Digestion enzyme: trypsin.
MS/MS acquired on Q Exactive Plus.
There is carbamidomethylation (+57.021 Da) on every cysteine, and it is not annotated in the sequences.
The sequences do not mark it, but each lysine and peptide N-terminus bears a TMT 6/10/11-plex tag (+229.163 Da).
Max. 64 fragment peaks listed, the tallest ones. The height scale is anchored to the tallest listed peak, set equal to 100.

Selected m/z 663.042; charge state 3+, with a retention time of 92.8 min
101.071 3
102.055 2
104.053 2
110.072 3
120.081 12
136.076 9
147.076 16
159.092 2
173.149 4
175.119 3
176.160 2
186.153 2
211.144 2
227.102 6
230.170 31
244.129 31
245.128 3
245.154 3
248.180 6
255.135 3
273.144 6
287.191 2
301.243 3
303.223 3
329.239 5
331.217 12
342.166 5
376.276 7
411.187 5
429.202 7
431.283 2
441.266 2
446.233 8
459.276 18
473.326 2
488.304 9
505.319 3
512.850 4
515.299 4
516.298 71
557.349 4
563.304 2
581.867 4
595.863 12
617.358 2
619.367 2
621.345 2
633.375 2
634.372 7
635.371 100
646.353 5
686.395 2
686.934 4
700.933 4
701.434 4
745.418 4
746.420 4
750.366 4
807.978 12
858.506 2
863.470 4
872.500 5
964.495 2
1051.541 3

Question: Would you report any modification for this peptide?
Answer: No reportable modification.

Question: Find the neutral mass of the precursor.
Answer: Neutral mass = 3 × (m/z − 1.00728) = 1986.104 Da.

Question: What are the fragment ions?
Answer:
- 101.071: imm Q
- 102.055: imm E
- 120.081: imm F
- 147.076: y1
- 227.102: y2-17
- 230.170: cleaved tag
- 244.129: y2
- 301.243: a1
- 329.239: b1
- 557.349: b3
- 595.863: b6^2
- 634.372: internal EFK
- 686.395: b4
- 700.933: b8^2
- 701.434: b8^2 isotope
- 807.978: b10^2
- 872.500: b11^2

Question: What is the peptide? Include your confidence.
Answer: VLDEFKPLVDEPQ
Reliability: confident, 99%